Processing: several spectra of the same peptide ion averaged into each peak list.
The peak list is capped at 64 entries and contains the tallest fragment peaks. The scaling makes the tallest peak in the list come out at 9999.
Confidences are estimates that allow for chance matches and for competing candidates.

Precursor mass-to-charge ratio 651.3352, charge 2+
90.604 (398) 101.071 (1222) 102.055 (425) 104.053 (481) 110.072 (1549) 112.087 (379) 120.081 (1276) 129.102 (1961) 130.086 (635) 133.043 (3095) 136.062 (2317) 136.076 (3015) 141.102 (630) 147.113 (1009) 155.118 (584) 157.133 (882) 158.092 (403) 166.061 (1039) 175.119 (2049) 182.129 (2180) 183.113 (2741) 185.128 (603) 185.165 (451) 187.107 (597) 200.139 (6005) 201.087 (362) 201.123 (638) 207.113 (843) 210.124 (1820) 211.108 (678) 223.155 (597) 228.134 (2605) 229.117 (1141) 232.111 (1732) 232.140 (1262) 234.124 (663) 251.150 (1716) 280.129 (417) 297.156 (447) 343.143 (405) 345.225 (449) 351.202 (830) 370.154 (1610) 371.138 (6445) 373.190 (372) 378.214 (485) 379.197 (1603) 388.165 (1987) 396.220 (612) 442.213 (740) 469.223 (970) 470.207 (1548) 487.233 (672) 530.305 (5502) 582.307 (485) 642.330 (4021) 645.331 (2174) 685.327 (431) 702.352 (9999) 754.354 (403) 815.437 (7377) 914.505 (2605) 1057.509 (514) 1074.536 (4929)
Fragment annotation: y1 +R 175.119 | y2 +G 232.140 | y3 +L 345.225 | y5 +GQ 530.305 | y6 +N[Deamidated] 645.331 | y7 +G 702.352 | y8 +L 815.437 | y9 +V 914.505 | y10 +C[Carbamidomethyl] 1074.536 | b2 +QV 228.134 | b3 +C[Carbamidomethyl] 388.165 | b4 +V 487.233 | y1-NH3 158.092 | y7-NH3 685.327 | y10-NH3 1057.509 | b2-H2O 210.124 | b2-NH3 211.108 | b3-H2O 370.154 | b3-NH3 371.138 | b4-H2O 469.223 | b4-NH3 470.207 | b5-H2O 582.307 | b7-H2O 754.354 | a1 101.071 | a2 200.139 | precursor-H2O^2 642.330 | internal-C[Carbamidomethyl]VL 373.190 | R-NH3 immonium 112.087 | C(cam) immonium 133.043
Rank 1: QVC[Carbamidomethyl]VLGN[Deamidated]GQLGR
Chance of being right: 0.99
Elemental formula: C53H92N18O18S
Intensity explained: 67%
Bond coverage: 9 of 11
Source protein: N5-carboxyaminoimidazole ribonucleotide synthase (purK, P09029)

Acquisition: The material is from Escherichia coli. Fragmented using HCD.